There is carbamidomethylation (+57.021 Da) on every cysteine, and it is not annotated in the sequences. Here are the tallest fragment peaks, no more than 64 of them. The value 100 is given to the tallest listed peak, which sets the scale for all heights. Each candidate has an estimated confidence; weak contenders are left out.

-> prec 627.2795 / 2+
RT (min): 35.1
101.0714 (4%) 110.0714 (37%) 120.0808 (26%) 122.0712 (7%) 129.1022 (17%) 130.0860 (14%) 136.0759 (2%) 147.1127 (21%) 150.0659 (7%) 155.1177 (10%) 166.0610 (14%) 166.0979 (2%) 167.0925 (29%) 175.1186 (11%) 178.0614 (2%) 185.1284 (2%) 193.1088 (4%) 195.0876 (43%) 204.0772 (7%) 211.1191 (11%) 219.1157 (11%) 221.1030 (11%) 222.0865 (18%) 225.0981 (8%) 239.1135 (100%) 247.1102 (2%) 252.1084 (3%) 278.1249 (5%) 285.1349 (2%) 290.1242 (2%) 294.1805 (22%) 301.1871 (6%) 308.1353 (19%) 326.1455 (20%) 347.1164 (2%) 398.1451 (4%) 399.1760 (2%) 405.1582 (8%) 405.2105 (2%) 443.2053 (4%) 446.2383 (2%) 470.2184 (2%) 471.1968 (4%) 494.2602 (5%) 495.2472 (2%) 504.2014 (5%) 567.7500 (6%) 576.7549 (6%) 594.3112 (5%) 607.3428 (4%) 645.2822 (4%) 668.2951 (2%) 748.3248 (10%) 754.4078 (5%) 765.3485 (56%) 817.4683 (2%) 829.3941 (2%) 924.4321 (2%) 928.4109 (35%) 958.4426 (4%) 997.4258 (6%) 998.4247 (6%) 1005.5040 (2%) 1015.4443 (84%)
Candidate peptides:
1. THSYPFCWR 99%
Modified residues: only the fixed ones
Calculated mass: 1252.5448 Da
Error: -0.3 ppm
Matched intensity: 61%
Protein match: Isoleucine--tRNA ligase, cytoplasmic (IARS1, P41252)
Position in protein: 394-402
Protein's organism: Homo sapiens
Order taken from the database: F6-W8
Peak labels:
y1 175.1186
y4 668.2951
y5 765.3485
y6 928.4109
y7 1015.4443
y8++ 576.7549
b2 239.1135
b3 326.1455
y3-NH3 504.2014
y5-NH3 748.3248
y7-H2O 997.4258
y7-NH3 998.4247
y8-H2O++ 567.7500
b2-H2O 221.1030
b3-H2O 308.1353
b4-H2O 471.1968
a2 211.1191
int HS 225.0981
int CW 347.1164
int PFC 405.1582
imm(H) 110.0714
imm(F) 120.0808
imm(Y) 136.0759

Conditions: Material from Homo sapiens was analysed. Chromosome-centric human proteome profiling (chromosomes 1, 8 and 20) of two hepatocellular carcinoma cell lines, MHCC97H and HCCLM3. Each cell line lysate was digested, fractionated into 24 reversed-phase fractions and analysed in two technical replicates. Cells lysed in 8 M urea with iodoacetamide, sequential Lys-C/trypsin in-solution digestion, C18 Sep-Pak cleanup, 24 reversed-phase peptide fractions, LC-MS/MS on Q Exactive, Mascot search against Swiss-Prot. The sample: run type: fraction series; strain: HCCLM3; material: cells; health: hepatocellular carcinoma; method: Q Exactive, data-dependent LC-MS/MS. The data were collected using HCD fragmentation.